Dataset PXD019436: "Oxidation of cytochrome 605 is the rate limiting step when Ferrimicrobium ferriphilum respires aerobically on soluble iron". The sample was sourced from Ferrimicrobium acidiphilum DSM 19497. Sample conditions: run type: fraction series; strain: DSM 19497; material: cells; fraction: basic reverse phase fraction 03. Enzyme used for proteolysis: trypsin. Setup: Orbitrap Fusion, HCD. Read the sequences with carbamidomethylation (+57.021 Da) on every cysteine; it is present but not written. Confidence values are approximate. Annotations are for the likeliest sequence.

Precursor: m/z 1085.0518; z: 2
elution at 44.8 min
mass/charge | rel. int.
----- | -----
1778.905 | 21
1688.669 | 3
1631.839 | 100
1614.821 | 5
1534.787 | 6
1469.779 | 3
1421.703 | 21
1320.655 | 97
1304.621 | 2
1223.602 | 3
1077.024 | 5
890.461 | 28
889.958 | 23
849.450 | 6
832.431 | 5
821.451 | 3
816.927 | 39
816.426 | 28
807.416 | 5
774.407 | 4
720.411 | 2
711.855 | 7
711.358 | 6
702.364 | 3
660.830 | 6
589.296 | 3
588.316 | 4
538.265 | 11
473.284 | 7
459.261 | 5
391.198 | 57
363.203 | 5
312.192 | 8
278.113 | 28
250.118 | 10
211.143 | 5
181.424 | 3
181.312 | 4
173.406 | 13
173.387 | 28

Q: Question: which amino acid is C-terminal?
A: Residue: arginine (R).

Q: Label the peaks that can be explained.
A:
ion	m/z
internal PL	211.143
a2	250.118
b2	278.113
internal PLT	312.192
a3	363.203
b3	391.198
internal FPLT	459.261
y4	473.284
b4	538.265
y5	588.316
y12 2+	660.830
y13 2+	711.358
y13 2+ 13C	711.855
y7	774.407
y15-H2O 2+	807.416
y15 2+	816.426
y15 2+ 13C	816.927
a7	821.451
b7-NH3	832.431
b7	849.450
y16 2+	889.958
y16 2+ 13C	890.461
y11	1223.602
y12	1320.655
y13	1421.703
y14	1534.787
y15-NH3	1614.821
y15	1631.839
y16	1778.905

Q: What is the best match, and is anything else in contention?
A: NYIFPLTPSTNFSVDNLAR (prob. 99%)

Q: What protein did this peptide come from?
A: Periplasmic oligopeptide-binding protein (oppA, A0A0D8FXN5), residues 70 to 88.

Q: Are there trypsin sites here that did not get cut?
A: No.